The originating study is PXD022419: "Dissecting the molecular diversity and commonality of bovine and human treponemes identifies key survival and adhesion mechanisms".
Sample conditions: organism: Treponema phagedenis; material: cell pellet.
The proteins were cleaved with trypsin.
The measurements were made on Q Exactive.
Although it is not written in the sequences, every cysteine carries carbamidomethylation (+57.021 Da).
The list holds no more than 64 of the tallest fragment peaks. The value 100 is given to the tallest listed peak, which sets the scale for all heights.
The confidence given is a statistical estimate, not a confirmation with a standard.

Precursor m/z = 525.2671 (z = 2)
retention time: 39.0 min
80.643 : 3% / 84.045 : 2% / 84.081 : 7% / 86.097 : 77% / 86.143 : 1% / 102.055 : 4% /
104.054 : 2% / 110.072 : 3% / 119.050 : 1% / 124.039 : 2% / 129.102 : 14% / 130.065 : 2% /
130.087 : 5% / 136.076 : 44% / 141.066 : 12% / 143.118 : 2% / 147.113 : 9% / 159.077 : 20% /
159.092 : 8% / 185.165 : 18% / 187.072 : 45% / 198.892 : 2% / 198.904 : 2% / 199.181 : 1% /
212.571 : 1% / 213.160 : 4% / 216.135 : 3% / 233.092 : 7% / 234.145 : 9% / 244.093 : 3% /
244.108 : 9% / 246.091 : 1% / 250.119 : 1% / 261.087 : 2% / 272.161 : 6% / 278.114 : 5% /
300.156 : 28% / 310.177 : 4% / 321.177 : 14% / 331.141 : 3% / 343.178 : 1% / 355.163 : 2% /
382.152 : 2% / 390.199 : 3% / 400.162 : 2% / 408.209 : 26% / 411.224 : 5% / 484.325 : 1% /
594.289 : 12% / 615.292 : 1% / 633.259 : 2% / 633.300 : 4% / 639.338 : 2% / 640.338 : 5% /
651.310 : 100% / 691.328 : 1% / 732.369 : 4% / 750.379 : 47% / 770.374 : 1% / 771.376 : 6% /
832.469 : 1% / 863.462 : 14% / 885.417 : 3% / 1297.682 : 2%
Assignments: 651.310 y6, 86.097 L/I immonium, 750.379 y7, 187.072 b2, 300.156 b3, 408.209 y4, 159.077 a2, 185.165 internal LV-CO, 321.177 y3, 863.462 y8, 129.102 y1-H2O, 594.289 y5, 147.113 y1, 234.145 y2, 244.108 internal GW, 159.092 W immonium, 84.081 K-NH3 immonium, 272.161 a3, 130.087 y1-NH3, 633.300 y6-H2O, 213.160 internal LV, 102.055 E immonium, 732.369 y7-H2O, 331.141 internal GWS, 216.135 y2-H2O, 390.199 y4-H2O, 885.417 b9-H2O, 84.045 E-H2O immonium, 343.178 internal VGW
Matches: {"GELVGWSSSK": "99%"}
Modifications: none; Elemental formula: C46H72N12O16; Calculated mass: 1048.5189 Da; Precursor mass error: +0.7 ppm; Matched intensity: 79%; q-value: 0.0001; Order not fixed by the main ion series: G1-E2